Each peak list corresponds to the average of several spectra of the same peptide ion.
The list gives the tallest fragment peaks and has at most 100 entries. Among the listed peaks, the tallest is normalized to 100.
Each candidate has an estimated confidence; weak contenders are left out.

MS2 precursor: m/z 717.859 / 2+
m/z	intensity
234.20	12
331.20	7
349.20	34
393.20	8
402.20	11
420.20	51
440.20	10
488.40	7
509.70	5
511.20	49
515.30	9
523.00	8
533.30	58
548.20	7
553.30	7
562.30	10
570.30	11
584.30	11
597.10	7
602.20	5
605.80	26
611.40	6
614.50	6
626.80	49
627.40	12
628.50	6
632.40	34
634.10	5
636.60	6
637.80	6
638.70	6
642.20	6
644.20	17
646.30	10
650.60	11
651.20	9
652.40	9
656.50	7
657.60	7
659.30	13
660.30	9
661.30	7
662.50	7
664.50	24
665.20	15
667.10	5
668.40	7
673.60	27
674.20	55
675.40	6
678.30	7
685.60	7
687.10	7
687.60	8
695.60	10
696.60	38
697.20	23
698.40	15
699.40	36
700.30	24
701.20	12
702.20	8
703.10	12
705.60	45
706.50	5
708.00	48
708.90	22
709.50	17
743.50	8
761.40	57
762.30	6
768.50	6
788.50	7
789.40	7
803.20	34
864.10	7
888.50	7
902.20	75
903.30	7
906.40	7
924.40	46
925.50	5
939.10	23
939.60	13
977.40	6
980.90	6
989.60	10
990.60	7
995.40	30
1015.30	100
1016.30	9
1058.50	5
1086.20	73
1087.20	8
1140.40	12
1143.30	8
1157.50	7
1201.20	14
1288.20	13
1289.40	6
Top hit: Q(pyro)ISQAYEVLADSK 99%
Theoretical neutral mass: 1433.7038 Da | Matched intensity: 45% | Bond coverage: 10 of 12 | Protein: DnaJ homolog subfamily A member 1 (Dnaja1, P63036) | Species: Rattus norvegicus | Order not fixed by the main ion series: Q1-I2, S12-K13
Peak annotations: 1015.30 b9+, 902.20 b8+, 533.30 y5+, 761.40 y7+, 674.20 b6+, 420.20 y4+, 511.20 b5+, 924.40 y8+, 349.20 y3+, 632.40 y6+, 803.20 b7+, 995.40 y9+, 605.80 y11++, 234.20 y2+, 402.20 y4-H2O+, 646.30 a6+, 562.30 y10++, 440.20 b4+, 1016.30 b9+ isotope, 515.30 y5-H2O+, 903.30 b8+ isotope, 331.20 y3-H2O+, 906.40 y8-H2O+, 762.30 y7+ isotope, 977.40 y9-H2O+, 1058.50 a10+, 925.50 y8+ isotope

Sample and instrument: Source organism: Rattus norvegicus. Fragmentation mode: CID. The fragment scans are low resolution (about ±0.5 m/z).